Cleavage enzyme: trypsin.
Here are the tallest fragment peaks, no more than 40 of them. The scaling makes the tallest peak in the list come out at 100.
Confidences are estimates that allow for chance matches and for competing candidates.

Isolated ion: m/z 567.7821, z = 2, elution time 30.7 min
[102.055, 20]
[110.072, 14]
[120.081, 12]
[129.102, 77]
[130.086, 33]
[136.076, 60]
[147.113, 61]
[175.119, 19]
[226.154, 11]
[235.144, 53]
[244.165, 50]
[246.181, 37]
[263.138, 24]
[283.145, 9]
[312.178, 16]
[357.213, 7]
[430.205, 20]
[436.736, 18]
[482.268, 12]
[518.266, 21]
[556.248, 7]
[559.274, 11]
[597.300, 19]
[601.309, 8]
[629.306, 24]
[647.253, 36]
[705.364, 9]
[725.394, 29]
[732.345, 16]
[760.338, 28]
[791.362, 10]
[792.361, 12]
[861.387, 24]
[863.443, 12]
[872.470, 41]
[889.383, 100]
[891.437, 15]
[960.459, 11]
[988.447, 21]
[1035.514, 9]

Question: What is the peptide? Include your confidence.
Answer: {"RASDGC(cam)LEVK": "99%"}

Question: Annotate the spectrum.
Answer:
889.383,b8
129.102,y1-H2O
147.113,y1
246.181,y2
647.253,b6
130.086,y1-NH3
760.338,b7
861.387,a8
988.447,b9
430.205,b4
102.055,immonium E
732.345,a7
559.274,p-NH3(2+)
960.459,a9
705.364,y6
357.213,y3-H2O
Likely co-fragmented peptide: VYFKDTHPK (2+), giving y2 244.165, b2 263.138, y4 482.268, y5 597.300, y6 725.394, b7 891.437